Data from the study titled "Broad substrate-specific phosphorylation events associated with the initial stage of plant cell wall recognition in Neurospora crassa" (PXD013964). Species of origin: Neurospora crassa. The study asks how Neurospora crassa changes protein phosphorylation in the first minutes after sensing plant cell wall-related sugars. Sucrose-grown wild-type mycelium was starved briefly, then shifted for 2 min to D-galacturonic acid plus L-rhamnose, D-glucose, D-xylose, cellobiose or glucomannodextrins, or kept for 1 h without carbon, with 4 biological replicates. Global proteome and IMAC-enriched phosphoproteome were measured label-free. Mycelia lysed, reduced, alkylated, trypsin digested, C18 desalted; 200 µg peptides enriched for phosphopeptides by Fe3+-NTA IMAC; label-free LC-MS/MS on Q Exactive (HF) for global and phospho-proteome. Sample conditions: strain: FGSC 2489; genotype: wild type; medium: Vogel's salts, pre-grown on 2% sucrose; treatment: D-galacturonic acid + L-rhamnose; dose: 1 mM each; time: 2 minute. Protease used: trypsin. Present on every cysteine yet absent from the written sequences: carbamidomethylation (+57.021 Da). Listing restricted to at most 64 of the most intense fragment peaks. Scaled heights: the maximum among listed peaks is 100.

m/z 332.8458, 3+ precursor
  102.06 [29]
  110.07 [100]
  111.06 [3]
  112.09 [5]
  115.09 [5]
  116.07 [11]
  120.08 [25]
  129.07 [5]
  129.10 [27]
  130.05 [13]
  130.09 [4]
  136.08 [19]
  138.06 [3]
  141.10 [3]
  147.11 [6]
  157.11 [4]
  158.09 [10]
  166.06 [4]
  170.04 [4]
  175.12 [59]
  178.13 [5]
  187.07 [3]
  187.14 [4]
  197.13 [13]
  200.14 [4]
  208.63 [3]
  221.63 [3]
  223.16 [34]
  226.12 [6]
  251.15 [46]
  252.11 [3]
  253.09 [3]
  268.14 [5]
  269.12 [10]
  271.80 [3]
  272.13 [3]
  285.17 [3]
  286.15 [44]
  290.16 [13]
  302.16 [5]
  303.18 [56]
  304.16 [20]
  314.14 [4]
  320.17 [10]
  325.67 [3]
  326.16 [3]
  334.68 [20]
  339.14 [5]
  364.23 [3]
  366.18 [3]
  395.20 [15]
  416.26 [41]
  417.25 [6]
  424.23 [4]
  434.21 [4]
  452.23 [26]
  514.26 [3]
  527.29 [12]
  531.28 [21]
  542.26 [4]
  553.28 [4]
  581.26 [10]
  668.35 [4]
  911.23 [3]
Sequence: HLSGGELQR (99%)
Calculated mass: 995.5148 Da
Bond coverage: 6 of 8
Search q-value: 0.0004
Source protein: Translation initiation factor RLI1 (NCU03061, Q7SD02)
Position in protein: 464-472
Species: Neurospora crassa
Order taken from the database: H1-L2, S3-G4
Fragment annotation:
  175.12 y1
  303.18 y2
  416.26 y3
  208.63 y3++
  251.15 b2
  395.20 b4
  452.23 b5
  581.26 b6
  157.11 y1-H2O
  158.09 y1-NH3
  285.17 y2-H2O
  286.15 y2-NH3
  527.29 y4-H2O
  320.17 b3-H2O
  434.21 b5-H2O
  223.16 a2
  424.23 a5
  187.07 internal-GE
  102.06 immonium E
  110.07 immonium H
  112.09 immonium R-NH3